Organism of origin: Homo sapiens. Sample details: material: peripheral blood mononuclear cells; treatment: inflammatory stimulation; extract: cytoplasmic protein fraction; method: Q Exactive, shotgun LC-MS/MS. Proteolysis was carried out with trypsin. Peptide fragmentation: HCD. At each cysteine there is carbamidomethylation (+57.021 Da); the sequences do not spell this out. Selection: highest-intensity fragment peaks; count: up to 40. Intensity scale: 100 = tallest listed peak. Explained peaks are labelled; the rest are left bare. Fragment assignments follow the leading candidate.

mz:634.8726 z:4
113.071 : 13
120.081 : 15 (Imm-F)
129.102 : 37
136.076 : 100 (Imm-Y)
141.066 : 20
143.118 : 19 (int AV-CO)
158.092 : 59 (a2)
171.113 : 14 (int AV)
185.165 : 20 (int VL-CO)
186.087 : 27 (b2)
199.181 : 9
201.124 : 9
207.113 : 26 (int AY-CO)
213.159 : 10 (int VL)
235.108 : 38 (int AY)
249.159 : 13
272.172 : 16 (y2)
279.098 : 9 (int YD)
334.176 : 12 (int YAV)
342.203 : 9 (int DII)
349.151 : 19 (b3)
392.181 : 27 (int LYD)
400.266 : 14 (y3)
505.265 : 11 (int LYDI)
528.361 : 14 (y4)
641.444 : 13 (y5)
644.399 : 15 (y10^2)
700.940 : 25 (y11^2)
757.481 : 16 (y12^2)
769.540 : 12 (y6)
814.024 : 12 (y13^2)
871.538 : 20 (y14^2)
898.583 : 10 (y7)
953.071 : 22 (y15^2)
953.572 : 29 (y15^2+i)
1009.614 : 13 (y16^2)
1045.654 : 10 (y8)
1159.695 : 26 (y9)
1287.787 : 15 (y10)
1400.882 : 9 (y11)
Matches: {"NAYAVLYDIILKNFEKLKKPR": "99%"}
Modified residues: none; Molecular formula: C120H194N30O30; Intensity explained: 87%; Cleavages seen: 17 of 20; From protein: Proteasome activator complex subunit 1 (PSME1, Q06323); Neutral mass: 2535.461 Da